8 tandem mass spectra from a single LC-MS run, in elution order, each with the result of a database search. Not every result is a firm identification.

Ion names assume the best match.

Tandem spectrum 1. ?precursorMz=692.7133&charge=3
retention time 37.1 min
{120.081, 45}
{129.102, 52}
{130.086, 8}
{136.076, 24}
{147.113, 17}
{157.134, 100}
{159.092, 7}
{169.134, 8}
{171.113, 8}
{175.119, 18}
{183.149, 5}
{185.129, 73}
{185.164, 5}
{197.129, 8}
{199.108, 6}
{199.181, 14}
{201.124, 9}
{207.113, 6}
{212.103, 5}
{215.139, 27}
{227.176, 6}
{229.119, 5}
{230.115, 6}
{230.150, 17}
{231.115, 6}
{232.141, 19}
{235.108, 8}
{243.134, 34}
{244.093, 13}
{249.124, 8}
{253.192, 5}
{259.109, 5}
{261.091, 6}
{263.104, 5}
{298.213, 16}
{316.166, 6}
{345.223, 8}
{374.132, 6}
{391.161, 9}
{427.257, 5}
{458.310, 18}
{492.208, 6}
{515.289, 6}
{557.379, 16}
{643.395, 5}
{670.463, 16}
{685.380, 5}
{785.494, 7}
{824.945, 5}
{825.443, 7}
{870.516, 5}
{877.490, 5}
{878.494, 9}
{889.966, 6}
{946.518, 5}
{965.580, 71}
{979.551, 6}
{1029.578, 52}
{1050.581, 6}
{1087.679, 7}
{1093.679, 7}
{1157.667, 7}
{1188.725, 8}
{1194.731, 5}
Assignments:
120.081  imm. F
157.134  a_2
171.113  internal IG
175.119  y_1
185.129  b_2
199.181  internal LI-28
201.124  internal DI-28
212.103  internal QT-18
215.139  internal IE-28
227.176  internal LI
229.119  internal DI
230.115  internal QT
230.150  internal TK
232.141  y_2
235.108  internal FD-28
243.134  internal IE
244.093  internal DQ
263.104  internal FD
298.213  b_3
345.223  y_3
391.161  internal FDQ
427.257  b_4
458.310  y_4
492.208  internal FDQT
515.289  y_9^2
557.379  y_5
670.463  y_6
685.380  y_12-17^2
785.494  y_7
824.945  y_14^2
825.443  y_14^2 iso1
965.580  y_9-64
1029.578  y_9
1093.679  y_10-64
1157.667  y_10
Likeliest peptide: ALIEFDQTKPM[Oxidation]DIVLIGR selected as M+1
P(correct): 99%
Lower-ranked matches: none found

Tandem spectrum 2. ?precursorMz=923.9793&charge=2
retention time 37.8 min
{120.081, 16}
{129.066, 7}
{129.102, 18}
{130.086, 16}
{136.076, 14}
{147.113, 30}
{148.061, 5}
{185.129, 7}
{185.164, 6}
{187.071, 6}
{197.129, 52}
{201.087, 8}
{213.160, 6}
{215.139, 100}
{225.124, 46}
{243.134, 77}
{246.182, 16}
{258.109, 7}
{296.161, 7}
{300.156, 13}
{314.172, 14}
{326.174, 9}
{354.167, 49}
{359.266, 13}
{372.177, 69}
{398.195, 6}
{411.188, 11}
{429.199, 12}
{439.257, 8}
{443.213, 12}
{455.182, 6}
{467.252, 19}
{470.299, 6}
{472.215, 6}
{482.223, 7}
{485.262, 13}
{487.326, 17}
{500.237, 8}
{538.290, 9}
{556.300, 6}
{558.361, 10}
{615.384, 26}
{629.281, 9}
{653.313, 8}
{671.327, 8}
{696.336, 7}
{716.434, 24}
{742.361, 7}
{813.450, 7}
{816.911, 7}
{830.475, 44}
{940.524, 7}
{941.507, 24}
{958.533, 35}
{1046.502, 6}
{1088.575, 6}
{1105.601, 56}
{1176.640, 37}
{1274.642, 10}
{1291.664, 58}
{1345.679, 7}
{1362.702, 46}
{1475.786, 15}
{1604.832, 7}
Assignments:
120.081  imm. F
129.066  internal GA
129.102  y_1-18
130.086  y_1-17
147.113  y_1
185.129  internal LA
185.164  internal LV-28
187.071  internal AD
213.160  internal LV
215.139  a_2
225.124  b_2-18
243.134  b_2
246.182  y_2
258.109  internal ADA
296.161  internal ELA-18
300.156  internal LAD
314.172  internal ELA
354.167  b_3-18
359.266  y_3
372.177  b_3
429.199  internal ELAD
467.252  b_4-18
470.299  y_4-17
485.262  b_4
487.326  y_4
538.290  b_5-18
556.300  b_5
558.361  y_5
615.384  y_6
653.313  b_6-18
671.327  b_6
716.434  y_7
742.361  b_7
813.450  y_8-17
830.475  y_8
940.524  y_9-18
941.507  y_9-17
958.533  y_9
1088.575  y_10-17
1105.601  y_10
1176.640  y_11
1274.642  y_12-17
1291.664  y_12
1345.679  y_13-17
1362.702  y_13
1475.786  y_14
1604.832  y_15
Likeliest peptide: E[Methyl]VELADAFQNTGAQLVK
P(correct): 90%
Lower-ranked matches: none found
Precursor error: -1.7 ppm

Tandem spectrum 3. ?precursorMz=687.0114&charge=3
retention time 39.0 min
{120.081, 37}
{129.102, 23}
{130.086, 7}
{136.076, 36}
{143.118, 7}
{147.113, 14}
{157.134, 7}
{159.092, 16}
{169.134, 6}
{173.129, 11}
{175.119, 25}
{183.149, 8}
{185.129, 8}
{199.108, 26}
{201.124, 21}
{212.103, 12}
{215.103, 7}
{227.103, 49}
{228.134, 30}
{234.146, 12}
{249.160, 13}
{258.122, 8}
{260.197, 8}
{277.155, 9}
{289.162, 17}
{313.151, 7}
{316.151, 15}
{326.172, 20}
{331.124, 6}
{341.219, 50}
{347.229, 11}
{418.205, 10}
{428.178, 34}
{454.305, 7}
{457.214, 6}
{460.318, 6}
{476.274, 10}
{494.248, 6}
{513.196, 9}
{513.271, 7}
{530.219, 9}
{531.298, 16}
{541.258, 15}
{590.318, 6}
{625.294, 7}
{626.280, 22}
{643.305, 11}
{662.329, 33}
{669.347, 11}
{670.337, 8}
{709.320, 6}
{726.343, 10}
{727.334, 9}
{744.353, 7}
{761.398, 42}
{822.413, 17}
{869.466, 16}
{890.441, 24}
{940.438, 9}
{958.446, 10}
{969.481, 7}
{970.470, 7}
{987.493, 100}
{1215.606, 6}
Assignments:
175.119  y_1
289.162  y_2
316.151  internal TVD
326.172  internal DIP
331.124  internal TDN
418.205  y_3
457.214  internal PEVM
494.248  y_8^2
513.196  b_5-17
530.219  b_5
625.294  b_6-18
626.280  b_6-17
643.305  b_6
662.329  y_5
726.343  b_7-18
744.353  b_7
761.398  y_6
890.441  y_7
940.438  b_9-18
958.446  b_9
969.481  y_8-18
970.470  y_8-17
987.493  y_8
1215.606  y_10
Likeliest peptide: QATDNITVDIPEVMIENR selected as M+1
P(correct): 99%
Lower-ranked matches: none found

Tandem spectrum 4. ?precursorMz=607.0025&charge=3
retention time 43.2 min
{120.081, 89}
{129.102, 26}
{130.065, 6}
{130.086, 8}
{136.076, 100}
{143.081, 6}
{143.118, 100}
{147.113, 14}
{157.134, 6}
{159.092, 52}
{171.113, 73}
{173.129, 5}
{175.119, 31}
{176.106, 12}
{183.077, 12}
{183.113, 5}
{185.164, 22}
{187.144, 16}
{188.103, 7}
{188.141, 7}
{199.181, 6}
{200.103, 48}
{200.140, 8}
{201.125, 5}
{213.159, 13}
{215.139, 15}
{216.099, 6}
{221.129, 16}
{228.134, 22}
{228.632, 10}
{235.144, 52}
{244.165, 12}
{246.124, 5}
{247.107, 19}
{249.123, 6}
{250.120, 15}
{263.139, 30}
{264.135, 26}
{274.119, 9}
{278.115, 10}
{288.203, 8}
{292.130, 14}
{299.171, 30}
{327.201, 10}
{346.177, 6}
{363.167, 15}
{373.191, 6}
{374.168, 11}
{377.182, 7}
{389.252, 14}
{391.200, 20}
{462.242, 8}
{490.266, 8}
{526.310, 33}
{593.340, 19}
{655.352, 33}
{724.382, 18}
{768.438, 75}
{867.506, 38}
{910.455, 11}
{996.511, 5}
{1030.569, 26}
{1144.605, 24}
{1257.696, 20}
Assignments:
136.076  imm. Y
143.118  a_2
171.113  b_2
175.119  y_1
185.164  internal VL-28
187.144  internal TL-28
200.103  internal AQ
200.140  internal LN-28
213.159  internal VL
215.139  internal TL
228.134  internal LN
235.144  internal YV-28
250.120  internal NY-28
263.139  internal YV
264.135  internal QY-28
278.115  internal NY
288.203  y_2
292.130  internal QY
299.171  b_3
327.201  internal VLN
363.167  internal AQY
377.182  internal NYV
389.252  y_3
391.200  internal QYV
490.266  internal YVLN
526.310  y_4
655.352  y_5
768.438  y_6
867.506  y_7
1030.569  y_8
1144.605  y_9
1257.696  y_10
Likeliest peptide: VAQYVLNYVLEHTLR selected as M+1
P(correct): 99%
Lower-ranked matches: none found

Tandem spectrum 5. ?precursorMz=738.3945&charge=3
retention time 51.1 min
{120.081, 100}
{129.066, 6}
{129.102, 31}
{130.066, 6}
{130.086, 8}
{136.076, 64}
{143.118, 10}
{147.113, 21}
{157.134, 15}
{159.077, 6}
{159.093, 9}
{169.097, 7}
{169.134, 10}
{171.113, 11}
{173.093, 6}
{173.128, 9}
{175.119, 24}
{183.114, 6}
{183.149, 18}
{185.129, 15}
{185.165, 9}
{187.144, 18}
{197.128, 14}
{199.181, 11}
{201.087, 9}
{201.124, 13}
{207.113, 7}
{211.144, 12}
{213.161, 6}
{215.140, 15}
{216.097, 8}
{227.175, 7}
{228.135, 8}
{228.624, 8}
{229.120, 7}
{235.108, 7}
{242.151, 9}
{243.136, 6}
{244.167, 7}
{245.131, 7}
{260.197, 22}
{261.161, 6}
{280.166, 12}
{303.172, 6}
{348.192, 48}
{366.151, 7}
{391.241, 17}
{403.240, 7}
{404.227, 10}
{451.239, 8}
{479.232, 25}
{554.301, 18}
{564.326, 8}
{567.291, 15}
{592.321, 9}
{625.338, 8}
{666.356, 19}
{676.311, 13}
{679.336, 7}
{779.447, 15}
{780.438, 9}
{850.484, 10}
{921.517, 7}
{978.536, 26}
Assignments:
120.081  imm. F
136.076  imm. Y
175.119  y_1
242.151  internal IGA
348.192  internal ISF
404.227  y_4
567.291  y_5
666.356  y_6
676.311  b_6
779.447  y_7
850.484  y_8
921.517  y_9
978.536  y_10
Likeliest peptide: MANM[Oxidation]LVPISFIGAAIVYGATR selected as M+2
P(correct): 65%
Lower-ranked matches: M[Oxidation]ANMLVPISFIGAAIVYGATR selected as M+2 (prob. 25%)

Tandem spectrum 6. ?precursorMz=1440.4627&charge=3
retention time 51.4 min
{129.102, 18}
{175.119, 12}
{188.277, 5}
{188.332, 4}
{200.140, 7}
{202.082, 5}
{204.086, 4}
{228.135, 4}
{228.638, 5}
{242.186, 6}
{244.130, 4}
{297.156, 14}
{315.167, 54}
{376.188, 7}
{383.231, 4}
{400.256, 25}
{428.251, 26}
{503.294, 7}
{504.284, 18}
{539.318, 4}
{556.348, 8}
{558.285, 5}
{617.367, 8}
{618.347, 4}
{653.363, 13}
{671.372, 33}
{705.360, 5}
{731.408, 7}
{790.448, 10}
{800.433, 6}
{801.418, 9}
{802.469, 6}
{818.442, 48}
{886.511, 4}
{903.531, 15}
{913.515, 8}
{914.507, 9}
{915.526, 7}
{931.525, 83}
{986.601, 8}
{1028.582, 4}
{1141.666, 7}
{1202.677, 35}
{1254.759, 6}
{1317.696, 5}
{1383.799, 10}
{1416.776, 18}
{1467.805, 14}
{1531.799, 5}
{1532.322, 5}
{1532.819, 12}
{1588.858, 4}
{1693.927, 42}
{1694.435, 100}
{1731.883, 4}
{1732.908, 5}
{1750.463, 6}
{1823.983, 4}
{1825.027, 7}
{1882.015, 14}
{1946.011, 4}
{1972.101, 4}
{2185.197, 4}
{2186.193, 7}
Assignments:
175.119  y_1
200.140  internal NL-28
202.082  internal SN
228.135  internal NL
242.186  internal LK
244.130  internal KD
297.156  b_3-18
315.167  b_3
376.188  internal DFL
400.256  a_4
428.251  b_4
504.284  internal LKDF
539.318  b_5-17
556.348  b_5
653.363  b_6-18
671.372  b_6
790.448  a_7
800.433  b_7-18
801.418  b_7-17
802.469  y_7
818.442  b_7
903.531  a_8
913.515  b_8-18
914.507  b_8-17
931.525  b_8
986.601  y_9
1028.582  b_9
1141.666  b_10
1202.677  y_11
1254.759  b_11
1317.696  y_12
1383.799  b_12
1416.776  y_13
1467.805  y_28^2
1531.799  y_14
1532.322  y_29^2
1532.819  y_29^2 iso1
1588.858  y_30^2
1693.927  y_32^2
1694.435  y_32^2 iso1
1731.883  y_16
1750.463  y_33^2
1823.983  y_34^2
Likeliest peptide: ISNLKDFLPILEPAAQSGRPLLVIAEDVDSEALTTLVVNR selected as M+2
P(correct): 90%
Lower-ranked matches: none found

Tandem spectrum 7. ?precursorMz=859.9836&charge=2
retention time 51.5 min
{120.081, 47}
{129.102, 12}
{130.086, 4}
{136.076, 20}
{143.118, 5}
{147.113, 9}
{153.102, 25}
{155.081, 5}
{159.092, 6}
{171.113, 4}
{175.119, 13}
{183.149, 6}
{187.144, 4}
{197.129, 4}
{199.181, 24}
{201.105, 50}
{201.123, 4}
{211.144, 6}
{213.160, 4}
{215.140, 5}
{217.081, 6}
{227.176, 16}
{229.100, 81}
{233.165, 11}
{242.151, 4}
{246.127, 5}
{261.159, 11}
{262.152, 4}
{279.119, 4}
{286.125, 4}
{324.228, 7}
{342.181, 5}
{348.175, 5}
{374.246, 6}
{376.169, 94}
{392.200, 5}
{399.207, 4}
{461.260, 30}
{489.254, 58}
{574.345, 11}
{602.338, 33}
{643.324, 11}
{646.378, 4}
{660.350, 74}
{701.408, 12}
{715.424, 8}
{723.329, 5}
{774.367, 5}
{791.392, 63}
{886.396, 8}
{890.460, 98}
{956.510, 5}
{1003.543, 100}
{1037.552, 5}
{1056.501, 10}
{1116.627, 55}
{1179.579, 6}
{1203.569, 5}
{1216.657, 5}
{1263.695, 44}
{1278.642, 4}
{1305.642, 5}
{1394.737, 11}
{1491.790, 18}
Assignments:
120.081  imm. F
155.081  internal PG
175.119  y_1
183.149  internal LP-28
199.181  a_2
201.105  internal PM-28
201.123  internal IS
211.144  internal LP
213.160  internal IV
227.176  b_2
229.100  internal PM
233.165  internal FI-28
261.159  internal FI
262.152  y_2
286.125  internal MPG
324.228  b_3
374.246  internal FII
376.169  internal PMF
392.200  internal MFI
399.207  internal PGMI
489.254  y_4-17
574.345  a_5
602.338  b_5
643.324  y_6-17
660.350  y_6
701.408  internal PMFIIV
715.424  b_6
774.367  y_7-17
791.392  y_7
890.460  y_8
1003.543  y_9
1116.627  y_10
1263.695  y_11
1394.737  y_12
1491.790  y_13
Likeliest peptide: LLPMFIIVMPGMISR selected as M+1
P(correct): 99%
Lower-ranked matches: none found

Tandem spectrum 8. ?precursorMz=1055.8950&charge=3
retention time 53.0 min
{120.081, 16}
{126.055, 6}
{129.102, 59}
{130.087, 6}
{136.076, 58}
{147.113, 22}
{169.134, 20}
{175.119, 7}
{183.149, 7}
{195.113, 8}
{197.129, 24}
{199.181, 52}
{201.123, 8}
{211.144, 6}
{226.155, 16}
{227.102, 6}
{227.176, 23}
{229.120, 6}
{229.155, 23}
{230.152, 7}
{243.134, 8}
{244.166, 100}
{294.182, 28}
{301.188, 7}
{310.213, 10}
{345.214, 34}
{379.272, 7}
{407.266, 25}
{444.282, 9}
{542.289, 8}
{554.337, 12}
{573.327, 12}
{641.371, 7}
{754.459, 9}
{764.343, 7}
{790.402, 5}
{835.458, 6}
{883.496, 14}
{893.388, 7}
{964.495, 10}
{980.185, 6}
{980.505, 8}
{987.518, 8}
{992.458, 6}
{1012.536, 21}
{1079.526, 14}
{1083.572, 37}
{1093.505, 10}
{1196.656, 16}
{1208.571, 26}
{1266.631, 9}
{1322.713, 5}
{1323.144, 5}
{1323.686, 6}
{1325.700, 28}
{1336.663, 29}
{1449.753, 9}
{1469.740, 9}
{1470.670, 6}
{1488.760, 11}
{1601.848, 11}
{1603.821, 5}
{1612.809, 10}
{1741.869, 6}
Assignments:
120.081  imm. F
129.102  y_1-18
130.087  y_1-17
136.076  imm. Y
147.113  y_1
169.134  internal PV-28
183.149  internal IP-28
195.113  internal PP
197.129  internal PV
199.181  a_2
201.123  internal SL
211.144  internal IP
226.155  y_2-18
227.176  b_2
229.120  internal VE
243.134  internal LE
244.166  y_2
294.182  internal PPV
310.213  internal PVI
345.214  y_3
407.266  internal IPPV
444.282  y_4
554.337  internal PPVIF
573.327  y_5
641.371  internal PPVIFS
835.458  y_7
964.495  y_8
1079.526  y_9
1208.571  y_10
1336.663  y_11
1449.753  y_12
1612.809  y_13
1741.869  y_14
Likeliest peptide: IIPPVIFSLEEALEYIKEDEYVEVTPK selected as M+2
P(correct): 99%
Lower-ranked matches: none found

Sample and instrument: The digesting enzyme was trypsin. Recorded with HCD fragmentation (instrument: Q Exactive HF).